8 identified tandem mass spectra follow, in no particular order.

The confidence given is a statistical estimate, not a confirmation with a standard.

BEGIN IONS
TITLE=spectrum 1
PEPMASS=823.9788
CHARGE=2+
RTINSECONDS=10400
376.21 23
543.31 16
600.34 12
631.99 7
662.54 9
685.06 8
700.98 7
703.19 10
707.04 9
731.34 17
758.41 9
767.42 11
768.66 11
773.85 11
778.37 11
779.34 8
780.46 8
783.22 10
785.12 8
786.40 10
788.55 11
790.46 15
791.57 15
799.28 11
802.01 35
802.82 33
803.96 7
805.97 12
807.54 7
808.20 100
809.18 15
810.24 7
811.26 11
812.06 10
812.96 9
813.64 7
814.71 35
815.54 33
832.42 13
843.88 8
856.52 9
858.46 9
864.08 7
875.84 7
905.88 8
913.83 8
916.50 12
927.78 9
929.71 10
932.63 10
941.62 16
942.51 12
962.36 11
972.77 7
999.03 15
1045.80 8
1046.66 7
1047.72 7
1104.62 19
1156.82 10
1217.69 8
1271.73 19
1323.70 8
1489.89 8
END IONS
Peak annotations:
m/z 376.21: y1
m/z 543.31: b3
m/z 600.34: b4
m/z 731.34: b5
m/z 814.71: precursor-H2O++
m/z 832.42: b6
m/z 916.50: y7
m/z 1104.62: y9
m/z 1217.69: y10
m/z 1271.73: b11
Matches:
1) [+229.1629]-SILGMTPGLGDK[+229.1629] (0.99)
Modifications: a TMT 6/10/11-plex tag on the N-terminus and a TMT 6/10/11-plex tag on K12
Molecular formula: C67[13C]8H129N15[15N]2O21S
Intensity explained: 20%

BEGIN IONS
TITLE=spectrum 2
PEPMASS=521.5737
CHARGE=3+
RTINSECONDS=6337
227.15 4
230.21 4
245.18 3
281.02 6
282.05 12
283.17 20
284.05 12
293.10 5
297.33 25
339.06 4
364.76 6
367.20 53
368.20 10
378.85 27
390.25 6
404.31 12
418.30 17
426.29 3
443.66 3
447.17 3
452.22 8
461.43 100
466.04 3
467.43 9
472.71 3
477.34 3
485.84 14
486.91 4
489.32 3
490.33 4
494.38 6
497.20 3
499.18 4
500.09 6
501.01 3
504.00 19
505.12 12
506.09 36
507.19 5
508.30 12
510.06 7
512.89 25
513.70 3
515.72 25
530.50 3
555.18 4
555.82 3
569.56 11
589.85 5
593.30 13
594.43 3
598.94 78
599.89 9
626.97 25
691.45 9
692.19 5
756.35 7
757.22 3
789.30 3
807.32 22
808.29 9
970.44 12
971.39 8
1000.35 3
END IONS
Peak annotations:
m/z 282.05: y4++
m/z 293.10: y2-H2O
m/z 297.33: b3++
m/z 367.20: b1
m/z 368.20: b1 isotope
m/z 378.85: b4++
m/z 404.31: y6++
m/z 418.30: b5-H2O++ or b8+++
m/z 426.29: y3
m/z 461.43: b9+++
m/z 485.84: y7++
m/z 515.72: precursor-H2O+++
m/z 569.56: b7++
m/z 593.30: b3
m/z 594.43: b3 isotope
m/z 598.94: y9++
m/z 626.97: b8++
m/z 691.45: b9++
m/z 756.35: b4
m/z 757.22: b4 isotope
m/z 807.32: y6
m/z 808.29: y6 isotope
m/z 970.44: y7
m/z 971.39: y7 isotope
m/z 1000.35: b6
Matches:
1) [+229.1629]-HPEYPFHDEY (0.99)
Modifications: a TMT 6/10/11-plex tag on the N-terminus
Molecular formula: C71[13C]4H96N15[15N]O21
Intensity explained: 64%

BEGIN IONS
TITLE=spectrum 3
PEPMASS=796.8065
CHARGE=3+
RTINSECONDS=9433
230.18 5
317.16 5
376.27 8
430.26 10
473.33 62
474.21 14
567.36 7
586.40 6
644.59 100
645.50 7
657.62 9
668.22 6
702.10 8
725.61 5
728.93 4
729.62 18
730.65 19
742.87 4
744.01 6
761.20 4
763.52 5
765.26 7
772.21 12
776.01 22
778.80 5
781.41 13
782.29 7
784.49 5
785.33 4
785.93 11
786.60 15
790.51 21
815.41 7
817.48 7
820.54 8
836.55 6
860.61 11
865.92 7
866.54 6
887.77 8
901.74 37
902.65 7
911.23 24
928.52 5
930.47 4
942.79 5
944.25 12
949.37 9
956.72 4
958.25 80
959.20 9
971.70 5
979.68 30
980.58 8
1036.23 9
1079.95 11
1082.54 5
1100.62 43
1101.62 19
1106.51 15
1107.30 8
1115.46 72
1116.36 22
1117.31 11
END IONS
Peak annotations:
m/z 317.16: b1
m/z 376.27: y1
m/z 430.26: b2
m/z 473.33: y2
m/z 474.21: y2 isotope
m/z 567.36: b3
m/z 586.40: y3
m/z 644.59: y7++
m/z 657.62: y4
m/z 668.22: b4
m/z 702.10: y8++
m/z 729.62: b9++
m/z 730.65: y9++
m/z 763.52: b5-H2O
m/z 781.41: b5
m/z 782.29: b5 isotope
m/z 785.93: b10++
m/z 790.51: precursor-H2O+++
m/z 817.48: y5
m/z 860.61: y11++
m/z 865.92: b11++
m/z 901.74: b12++
m/z 911.23: y12++
m/z 928.52: b6
m/z 930.47: y6
m/z 958.25: b13++
m/z 979.68: y13++
m/z 1036.23: y14++
m/z 1082.54: b8-H2O
m/z 1100.62: b8
m/z 1101.62: b8 isotope
Matches:
1) [+229.1629]-SIHTLFGDK[+229.1629]LC[+57.0215]AIPK[+229.1629] picked at isotope +1 (0.99)
Modifications: a TMT 6/10/11-plex tag on the N-terminus, a TMT 6/10/11-plex tag on K9, carbamidomethylation on C11 and a TMT 6/10/11-plex tag on K15
Molecular formula: C101[13C]12H186N23[15N]3O27S
Intensity explained: 64%

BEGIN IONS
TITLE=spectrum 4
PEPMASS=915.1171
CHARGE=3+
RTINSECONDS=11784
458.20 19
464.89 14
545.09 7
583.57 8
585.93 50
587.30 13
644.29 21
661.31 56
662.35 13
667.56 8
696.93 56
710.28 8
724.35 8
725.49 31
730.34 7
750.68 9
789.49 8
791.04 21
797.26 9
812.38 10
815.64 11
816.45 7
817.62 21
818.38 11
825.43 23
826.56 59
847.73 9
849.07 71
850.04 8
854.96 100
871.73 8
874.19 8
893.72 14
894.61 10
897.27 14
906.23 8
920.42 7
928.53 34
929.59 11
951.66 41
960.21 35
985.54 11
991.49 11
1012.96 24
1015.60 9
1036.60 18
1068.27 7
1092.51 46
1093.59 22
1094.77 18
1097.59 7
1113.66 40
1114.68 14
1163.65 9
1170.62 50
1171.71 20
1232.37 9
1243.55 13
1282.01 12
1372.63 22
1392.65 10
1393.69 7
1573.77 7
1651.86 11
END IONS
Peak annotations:
m/z 464.89: b8++
m/z 585.93: b11++
m/z 661.31: b5
m/z 662.35: b5 isotope
m/z 710.28: y6
m/z 724.35: b14-H2O++
m/z 791.04: b15++
m/z 817.62: b16-H2O++
m/z 825.43: y7
m/z 826.56: b16++
m/z 928.53: b8
m/z 929.59: b8 isotope
m/z 960.21: b19++
m/z 985.54: b9
m/z 1068.27: b21++
m/z 1092.51: y10
m/z 1093.59: y10 isotope
m/z 1113.66: b10
m/z 1114.68: b10 isotope
m/z 1163.65: y11
m/z 1170.62: b11
m/z 1171.71: b11 isotope
m/z 1232.37: b24++
m/z 1282.01: b25++
m/z 1573.77: y15
m/z 1651.86: b16
Matches:
1) [+229.1629]-LGGGM[+15.9949]PGLGQGPPTDAPAVDTAEQVY (0.90)
Modifications: a TMT 6/10/11-plex tag on the N-terminus and oxidation on M5
Molecular formula: C116[13C]4H188N29[15N]O41S
Intensity explained: 48%

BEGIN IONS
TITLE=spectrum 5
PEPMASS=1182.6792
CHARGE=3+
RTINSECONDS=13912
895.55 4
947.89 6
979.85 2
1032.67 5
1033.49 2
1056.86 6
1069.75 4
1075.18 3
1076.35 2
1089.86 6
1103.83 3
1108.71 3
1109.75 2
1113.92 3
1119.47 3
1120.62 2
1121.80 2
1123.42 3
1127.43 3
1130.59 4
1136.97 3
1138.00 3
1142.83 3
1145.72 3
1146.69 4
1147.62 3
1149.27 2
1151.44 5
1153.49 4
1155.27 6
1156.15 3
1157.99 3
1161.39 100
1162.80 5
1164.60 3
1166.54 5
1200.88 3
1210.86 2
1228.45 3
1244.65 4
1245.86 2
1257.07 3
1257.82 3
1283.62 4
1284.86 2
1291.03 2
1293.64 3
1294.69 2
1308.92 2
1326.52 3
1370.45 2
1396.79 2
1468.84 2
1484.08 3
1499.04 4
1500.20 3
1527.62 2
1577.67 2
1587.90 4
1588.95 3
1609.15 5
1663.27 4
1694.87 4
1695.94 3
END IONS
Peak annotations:
m/z 895.55: y6
m/z 1032.67: y7
m/z 1033.49: y7 isotope
m/z 1145.72: y8
m/z 1244.65: y9
m/z 1283.62: b9
m/z 1396.79: b10
m/z 1587.90: y12
m/z 1588.95: y12 isotope
Matches:
1) [+229.1629]-VYGPIFTLYLGM[+15.9949]K[+229.1629]PFVVLHGYEAVK[+229.1629] picked at isotope +1 (0.99)
Modifications: a TMT 6/10/11-plex tag on the N-terminus, oxidation on M12, a TMT 6/10/11-plex tag on K13 and a TMT 6/10/11-plex tag on K25
Molecular formula: C164[13C]12H269N32[15N]3O39S
Intensity explained: 10%

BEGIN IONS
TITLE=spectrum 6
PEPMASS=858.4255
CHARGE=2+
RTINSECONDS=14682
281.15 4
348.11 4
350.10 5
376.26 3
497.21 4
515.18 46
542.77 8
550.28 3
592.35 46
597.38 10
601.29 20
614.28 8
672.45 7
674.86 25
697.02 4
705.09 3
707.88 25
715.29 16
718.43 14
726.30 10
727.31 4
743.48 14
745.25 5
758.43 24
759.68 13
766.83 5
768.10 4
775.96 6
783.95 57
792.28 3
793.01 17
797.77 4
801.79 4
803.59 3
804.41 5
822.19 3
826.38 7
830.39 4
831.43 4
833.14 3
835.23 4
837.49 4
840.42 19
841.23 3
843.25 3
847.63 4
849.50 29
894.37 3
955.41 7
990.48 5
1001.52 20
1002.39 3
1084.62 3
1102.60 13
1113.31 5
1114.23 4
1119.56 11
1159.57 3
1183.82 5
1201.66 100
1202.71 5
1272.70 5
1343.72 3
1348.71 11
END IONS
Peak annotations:
m/z 281.15: y2
m/z 350.10: y3-H2O
m/z 497.21: y4-H2O
m/z 515.18: y4
m/z 597.38: b4
m/z 614.28: y5
m/z 715.29: y6
m/z 726.30: b5
m/z 727.31: b5 isotope
m/z 837.49: b7-NH3
m/z 849.50: precursor-H2O++
m/z 990.48: y9
m/z 1001.52: b8
m/z 1002.39: b8 isotope
m/z 1084.62: b9-H2O
m/z 1102.60: b9
m/z 1119.56: y10
m/z 1201.66: b10
m/z 1202.71: b10 isotope
m/z 1348.71: b11
Matches:
1) [+229.1629]-NGPVEGAFTVFSDF (0.99)
Modifications: a TMT 6/10/11-plex tag on the N-terminus
Molecular formula: C77[13C]4H115N16[15N]O24
Intensity explained: 43%

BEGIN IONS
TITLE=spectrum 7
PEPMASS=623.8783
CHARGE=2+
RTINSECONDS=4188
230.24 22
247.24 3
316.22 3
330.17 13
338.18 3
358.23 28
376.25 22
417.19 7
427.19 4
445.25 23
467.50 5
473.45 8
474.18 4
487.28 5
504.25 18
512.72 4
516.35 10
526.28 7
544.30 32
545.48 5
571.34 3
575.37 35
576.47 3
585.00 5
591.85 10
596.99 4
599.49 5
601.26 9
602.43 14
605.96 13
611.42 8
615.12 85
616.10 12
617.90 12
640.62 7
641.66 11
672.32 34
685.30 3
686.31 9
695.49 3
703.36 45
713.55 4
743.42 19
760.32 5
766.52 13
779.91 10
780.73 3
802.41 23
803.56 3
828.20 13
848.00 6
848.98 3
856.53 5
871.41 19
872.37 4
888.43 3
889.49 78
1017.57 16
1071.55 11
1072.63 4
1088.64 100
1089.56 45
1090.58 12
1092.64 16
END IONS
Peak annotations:
m/z 330.17: a1
m/z 358.23: b1
m/z 376.25: y1
m/z 417.19: a2
m/z 427.19: b2-H2O
m/z 445.25: b2
m/z 487.28: y2-NH3
m/z 504.25: y2
m/z 516.35: a3
m/z 526.28: b3-H2O
m/z 544.30: b3
m/z 545.48: b3 isotope
m/z 575.37: y3
m/z 576.47: y3 isotope
m/z 615.12: precursor-H2O++
m/z 672.32: b4
m/z 686.31: y4-NH3
m/z 703.36: y4
m/z 743.42: b5
m/z 802.41: y5
m/z 803.56: y5 isotope
m/z 871.41: b6
m/z 872.37: b6 isotope
m/z 889.49: y6
Matches:
1) [+229.1629]-QSVQAQK[+229.1629] (0.99)
Modifications: a TMT 6/10/11-plex tag on the N-terminus and a TMT 6/10/11-plex tag on K7
Molecular formula: C48[13C]8H97N13[15N]2O16
Intensity explained: 55%

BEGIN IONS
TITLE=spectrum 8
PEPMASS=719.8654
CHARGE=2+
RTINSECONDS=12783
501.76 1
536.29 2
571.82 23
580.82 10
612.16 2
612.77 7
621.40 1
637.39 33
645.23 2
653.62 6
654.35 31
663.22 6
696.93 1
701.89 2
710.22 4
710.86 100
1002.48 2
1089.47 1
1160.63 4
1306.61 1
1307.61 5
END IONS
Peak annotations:
m/z 645.23: b4
m/z 710.86: precursor-H2O++
m/z 1002.48: b7
m/z 1089.47: b8
m/z 1160.63: b9
Matches:
1) [+229.1629]-AQSEEDLSALF (0.90)
Modifications: a TMT 6/10/11-plex tag on the N-terminus
Molecular formula: C60[13C]4H100N13[15N]O23
Intensity explained: 44%

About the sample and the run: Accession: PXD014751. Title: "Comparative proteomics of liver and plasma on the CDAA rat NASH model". This sample is of Rattus norvegicus origin. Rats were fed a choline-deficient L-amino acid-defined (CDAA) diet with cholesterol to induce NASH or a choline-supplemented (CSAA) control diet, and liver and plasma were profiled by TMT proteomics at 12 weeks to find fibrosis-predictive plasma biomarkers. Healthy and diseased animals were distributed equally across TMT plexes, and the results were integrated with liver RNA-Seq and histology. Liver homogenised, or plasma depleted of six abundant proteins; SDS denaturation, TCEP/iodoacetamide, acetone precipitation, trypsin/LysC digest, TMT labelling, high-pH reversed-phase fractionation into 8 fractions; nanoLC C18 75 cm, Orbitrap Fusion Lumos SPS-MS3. The sample: strain: Han Wistar (RjHan:WI); time: 12 weeks on diet; diet: CDAA and CSAA animals mixed in one TMT plex. Enzyme used for proteolysis: trypsin. Spectra from Orbitrap Fusion Lumos, fragmentation method CID. Low-resolution MS/MS; allow 0.5 m/z on fragment masses.